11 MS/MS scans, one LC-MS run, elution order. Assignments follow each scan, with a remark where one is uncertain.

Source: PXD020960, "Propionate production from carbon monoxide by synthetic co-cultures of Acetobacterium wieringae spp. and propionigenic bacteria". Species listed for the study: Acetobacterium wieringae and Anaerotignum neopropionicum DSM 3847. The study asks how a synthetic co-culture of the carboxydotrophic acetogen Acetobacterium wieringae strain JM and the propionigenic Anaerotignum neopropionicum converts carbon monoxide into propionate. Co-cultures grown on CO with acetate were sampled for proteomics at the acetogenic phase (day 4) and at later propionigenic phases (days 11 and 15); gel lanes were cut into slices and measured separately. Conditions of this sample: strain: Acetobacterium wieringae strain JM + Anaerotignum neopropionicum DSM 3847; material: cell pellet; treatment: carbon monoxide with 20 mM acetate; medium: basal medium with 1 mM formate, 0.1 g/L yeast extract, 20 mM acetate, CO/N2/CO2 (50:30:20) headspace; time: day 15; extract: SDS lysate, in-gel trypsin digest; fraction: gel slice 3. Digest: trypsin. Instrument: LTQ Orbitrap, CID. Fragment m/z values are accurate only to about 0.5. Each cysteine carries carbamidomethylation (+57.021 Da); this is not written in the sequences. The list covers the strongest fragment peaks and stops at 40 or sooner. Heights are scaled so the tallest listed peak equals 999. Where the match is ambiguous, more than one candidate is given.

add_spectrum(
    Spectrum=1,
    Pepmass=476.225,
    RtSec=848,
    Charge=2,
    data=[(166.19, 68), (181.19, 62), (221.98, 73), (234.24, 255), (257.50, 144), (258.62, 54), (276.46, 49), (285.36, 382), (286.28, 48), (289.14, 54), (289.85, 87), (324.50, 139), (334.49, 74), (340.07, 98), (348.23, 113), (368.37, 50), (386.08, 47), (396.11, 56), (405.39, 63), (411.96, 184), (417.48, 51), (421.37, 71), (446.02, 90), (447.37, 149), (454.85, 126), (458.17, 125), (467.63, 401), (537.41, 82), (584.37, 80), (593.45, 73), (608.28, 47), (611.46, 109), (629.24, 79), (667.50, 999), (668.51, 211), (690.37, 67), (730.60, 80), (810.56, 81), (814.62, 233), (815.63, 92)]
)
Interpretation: HFGYQSGR
Reliability: 30%
Fragment annotation:
- 257.50: a2
- 285.36: b2
- 324.50: b3-H2O
- 334.49: y6++
- 447.37: y4
- 467.63: precursor-H2O++
- 593.45: y5-NH3
- 667.50: y6
- 668.51: y6 M+1
- 814.62: y7
- 815.63: y7 M+1

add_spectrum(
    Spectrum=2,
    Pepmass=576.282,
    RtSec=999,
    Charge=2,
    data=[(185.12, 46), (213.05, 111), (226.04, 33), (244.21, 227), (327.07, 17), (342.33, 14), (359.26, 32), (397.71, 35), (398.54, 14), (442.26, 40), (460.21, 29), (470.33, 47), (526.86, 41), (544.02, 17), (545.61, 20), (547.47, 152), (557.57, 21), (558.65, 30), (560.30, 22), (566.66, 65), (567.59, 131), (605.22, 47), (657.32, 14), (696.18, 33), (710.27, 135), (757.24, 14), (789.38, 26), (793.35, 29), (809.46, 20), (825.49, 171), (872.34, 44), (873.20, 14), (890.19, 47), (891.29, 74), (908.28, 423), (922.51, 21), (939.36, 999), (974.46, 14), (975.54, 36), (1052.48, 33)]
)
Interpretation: IVNM[Oxidation]ADM[Oxidation]LGR
Reliability: 25%
Fragment annotation:
- 185.12: a2
- 213.05: b2
- 470.33: y8++
- 567.59: precursor-H2O++
- 789.38: b7-H2O
- 825.49: y7
- 939.36: y8

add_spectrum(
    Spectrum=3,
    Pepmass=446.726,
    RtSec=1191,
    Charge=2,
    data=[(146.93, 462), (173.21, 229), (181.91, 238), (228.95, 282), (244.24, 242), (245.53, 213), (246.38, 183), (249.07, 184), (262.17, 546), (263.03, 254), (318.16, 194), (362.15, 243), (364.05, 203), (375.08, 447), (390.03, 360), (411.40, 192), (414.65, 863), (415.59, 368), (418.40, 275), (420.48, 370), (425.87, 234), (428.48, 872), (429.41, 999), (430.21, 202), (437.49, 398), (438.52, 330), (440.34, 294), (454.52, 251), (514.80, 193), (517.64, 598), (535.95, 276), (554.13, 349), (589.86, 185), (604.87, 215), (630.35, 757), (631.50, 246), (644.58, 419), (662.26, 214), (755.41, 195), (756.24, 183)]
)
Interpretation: no peptide assigned

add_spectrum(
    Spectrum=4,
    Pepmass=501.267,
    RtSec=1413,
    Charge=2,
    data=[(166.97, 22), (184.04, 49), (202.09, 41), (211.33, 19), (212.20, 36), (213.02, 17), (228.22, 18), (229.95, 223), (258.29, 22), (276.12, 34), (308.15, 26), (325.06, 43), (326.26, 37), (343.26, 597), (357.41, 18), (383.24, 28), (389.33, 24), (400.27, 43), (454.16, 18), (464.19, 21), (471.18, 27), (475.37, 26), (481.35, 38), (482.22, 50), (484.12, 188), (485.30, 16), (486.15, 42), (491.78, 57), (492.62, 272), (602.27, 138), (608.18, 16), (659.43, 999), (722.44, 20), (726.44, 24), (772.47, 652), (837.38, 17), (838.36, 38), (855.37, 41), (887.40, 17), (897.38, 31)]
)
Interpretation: unassigned

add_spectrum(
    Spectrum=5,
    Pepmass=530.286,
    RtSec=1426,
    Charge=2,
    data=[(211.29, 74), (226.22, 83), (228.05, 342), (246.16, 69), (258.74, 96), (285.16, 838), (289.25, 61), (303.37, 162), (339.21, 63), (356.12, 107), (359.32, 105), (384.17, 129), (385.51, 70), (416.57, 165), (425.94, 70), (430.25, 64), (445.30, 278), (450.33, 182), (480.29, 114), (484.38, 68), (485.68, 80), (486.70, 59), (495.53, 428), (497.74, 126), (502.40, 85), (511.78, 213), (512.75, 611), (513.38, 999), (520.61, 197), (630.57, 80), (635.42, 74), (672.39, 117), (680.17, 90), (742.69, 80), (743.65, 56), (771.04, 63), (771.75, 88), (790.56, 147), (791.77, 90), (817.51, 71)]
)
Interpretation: AVVCELVNR
Reliability: 75%
Fragment annotation:
- 289.25: y2
- 430.25: b4
- 445.30: y7++
- 484.38: y4-NH3
- 630.57: y5
- 672.39: b6
- 771.75: b7
- 790.56: y6

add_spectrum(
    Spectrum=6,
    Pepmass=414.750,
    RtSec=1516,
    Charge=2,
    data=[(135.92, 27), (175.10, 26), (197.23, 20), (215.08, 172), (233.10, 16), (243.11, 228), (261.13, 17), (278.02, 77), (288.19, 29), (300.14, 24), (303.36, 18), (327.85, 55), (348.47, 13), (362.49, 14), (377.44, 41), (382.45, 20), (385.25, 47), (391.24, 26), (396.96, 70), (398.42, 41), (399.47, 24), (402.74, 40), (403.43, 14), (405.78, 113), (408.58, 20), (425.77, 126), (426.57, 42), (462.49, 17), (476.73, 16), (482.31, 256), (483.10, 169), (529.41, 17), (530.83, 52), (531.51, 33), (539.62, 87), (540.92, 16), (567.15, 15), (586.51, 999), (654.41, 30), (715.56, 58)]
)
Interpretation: LEGIQIR
Reliability: 80%
Fragment annotation:
- 175.10: y1
- 215.08: a2
- 243.11: b2
- 288.19: y2
- 300.14: b3
- 385.25: a4
- 405.78: precursor-H2O++
- 586.51: y5
- 654.41: b6

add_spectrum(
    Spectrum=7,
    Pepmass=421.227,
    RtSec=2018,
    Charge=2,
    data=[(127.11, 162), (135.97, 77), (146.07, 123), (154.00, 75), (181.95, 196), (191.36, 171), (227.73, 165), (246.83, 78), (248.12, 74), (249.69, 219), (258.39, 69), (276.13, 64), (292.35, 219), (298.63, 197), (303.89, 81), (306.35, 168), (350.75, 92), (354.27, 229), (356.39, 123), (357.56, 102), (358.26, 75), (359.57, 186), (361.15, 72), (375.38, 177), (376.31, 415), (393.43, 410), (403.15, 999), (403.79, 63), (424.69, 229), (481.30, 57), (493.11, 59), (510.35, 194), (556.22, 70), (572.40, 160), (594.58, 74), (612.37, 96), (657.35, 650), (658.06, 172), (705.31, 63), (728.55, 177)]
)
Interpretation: IAFFDTK
Reliability: 75%
Fragment annotation:
- 246.83: y4-H2O++
- 248.12: y2
- 510.35: y4
- 594.58: b5
- 657.35: y5
- 728.55: y6

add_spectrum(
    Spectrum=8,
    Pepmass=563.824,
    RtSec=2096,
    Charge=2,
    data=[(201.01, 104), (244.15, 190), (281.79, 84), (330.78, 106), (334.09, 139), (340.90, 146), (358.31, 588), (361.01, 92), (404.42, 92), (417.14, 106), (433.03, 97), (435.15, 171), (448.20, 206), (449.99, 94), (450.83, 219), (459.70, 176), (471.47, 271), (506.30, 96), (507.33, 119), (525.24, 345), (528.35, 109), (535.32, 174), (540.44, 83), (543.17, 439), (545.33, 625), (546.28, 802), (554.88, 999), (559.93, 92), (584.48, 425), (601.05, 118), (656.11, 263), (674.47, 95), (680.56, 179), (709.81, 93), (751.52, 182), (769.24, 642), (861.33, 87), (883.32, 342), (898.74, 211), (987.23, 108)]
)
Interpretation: DINSLILNPK
Reliability: 80%
Fragment annotation:
- 201.01: a2
- 244.15: y2
- 358.31: y3
- 449.99: y8++
- 471.47: y4
- 506.30: y9++
- 525.24: b5-H2O
- 543.17: b5
- 554.88: precursor-H2O++
- 584.48: y5
- 751.52: b7-H2O
- 769.24: b7
- 883.32: b8
- 898.74: y8

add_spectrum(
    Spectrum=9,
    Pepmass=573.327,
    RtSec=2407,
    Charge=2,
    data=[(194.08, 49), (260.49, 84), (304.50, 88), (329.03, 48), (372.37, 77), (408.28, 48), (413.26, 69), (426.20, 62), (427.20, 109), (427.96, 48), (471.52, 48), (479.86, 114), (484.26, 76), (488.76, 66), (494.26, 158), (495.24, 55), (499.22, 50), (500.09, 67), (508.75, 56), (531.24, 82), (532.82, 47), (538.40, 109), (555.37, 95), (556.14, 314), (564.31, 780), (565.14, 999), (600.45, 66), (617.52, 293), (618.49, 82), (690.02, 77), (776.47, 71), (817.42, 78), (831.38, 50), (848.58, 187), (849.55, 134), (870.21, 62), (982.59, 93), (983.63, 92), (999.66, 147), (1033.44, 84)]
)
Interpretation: QSLTVEDLLK
Reliability: 55%
Fragment annotation:
- 260.49: y2
- 413.26: b4-NH3
- 471.52: y4-NH3
- 564.31: precursor-H2O++
- 600.45: y5-NH3
- 617.52: y5
- 618.49: y5 M+1
- 817.42: y7
- 982.59: b9-NH3
- 999.66: b9

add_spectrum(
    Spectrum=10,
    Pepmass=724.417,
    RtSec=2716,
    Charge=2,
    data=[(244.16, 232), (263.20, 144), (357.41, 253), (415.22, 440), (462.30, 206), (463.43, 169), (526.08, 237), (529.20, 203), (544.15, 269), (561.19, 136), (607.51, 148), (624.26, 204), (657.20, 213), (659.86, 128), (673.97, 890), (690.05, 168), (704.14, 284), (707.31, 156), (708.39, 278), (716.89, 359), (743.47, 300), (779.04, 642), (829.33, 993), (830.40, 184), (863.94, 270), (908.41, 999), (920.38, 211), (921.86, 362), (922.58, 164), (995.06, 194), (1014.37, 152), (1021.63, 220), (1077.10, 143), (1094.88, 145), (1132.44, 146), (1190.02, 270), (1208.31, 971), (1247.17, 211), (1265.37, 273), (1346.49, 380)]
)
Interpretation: unidentified

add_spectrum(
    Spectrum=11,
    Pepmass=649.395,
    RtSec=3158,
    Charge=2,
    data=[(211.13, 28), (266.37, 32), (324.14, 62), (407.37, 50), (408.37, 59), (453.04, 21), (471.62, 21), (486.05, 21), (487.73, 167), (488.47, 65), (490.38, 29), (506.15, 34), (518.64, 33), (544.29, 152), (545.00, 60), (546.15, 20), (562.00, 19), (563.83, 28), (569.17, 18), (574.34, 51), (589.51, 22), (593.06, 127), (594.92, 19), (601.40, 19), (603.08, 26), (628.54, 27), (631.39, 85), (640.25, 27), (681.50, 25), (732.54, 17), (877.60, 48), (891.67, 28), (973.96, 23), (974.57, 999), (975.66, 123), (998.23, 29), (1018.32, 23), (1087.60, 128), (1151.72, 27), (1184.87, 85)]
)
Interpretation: IPIPLEIDFLK
Reliability: 90%
Fragment annotation:
- 211.13: b2
- 324.14: b3
- 407.37: y3
- 487.73: y8++
- 544.29: y9++
- 593.06: y10++
- 877.60: y7
- 891.67: b8
- 974.57: y8
- 975.66: y8 M+1
- 1087.60: y9
- 1151.72: b10
- 1184.87: y10